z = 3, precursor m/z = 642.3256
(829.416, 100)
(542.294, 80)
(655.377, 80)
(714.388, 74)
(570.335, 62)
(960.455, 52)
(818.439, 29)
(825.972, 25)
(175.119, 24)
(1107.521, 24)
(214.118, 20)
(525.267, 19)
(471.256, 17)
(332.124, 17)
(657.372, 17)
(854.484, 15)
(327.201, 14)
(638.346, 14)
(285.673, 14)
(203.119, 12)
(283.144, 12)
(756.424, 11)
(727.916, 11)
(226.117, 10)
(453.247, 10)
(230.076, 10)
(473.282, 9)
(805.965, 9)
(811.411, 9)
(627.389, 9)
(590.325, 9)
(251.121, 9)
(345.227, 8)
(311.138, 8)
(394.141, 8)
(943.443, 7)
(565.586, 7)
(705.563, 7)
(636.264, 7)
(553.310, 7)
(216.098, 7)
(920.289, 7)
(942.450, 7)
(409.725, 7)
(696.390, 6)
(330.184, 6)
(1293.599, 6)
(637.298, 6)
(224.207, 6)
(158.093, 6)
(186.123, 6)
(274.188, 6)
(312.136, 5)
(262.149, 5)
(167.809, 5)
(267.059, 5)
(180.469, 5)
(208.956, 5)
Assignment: [+57.0215]-VGLSGALYFMDGSPQAVR, probability 75%
Annotation: y1-NH3 158.093, y1 175.119, a2 186.123, b2 214.118, internal SGA 216.098, internal PQ 226.117, y2 274.188, internal YF-CO 283.144, y5++ 285.673, internal YF 311.138, b3 327.201, y3 345.227, internal FMD 394.141, b5-H2O 453.247, b5 471.256, y4 473.282, b6 542.294, y5-NH3 553.310, y5 570.335, b7 655.377, y6 657.372, y7 714.388, y8-H2O 811.411, b8 818.439, y8 829.416, y9-H2O 942.450, y9 960.455, y10 1107.521

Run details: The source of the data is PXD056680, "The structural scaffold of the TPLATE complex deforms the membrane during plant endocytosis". Sample source (organism): Arabidopsis thaliana. The digesting enzyme was trypsin.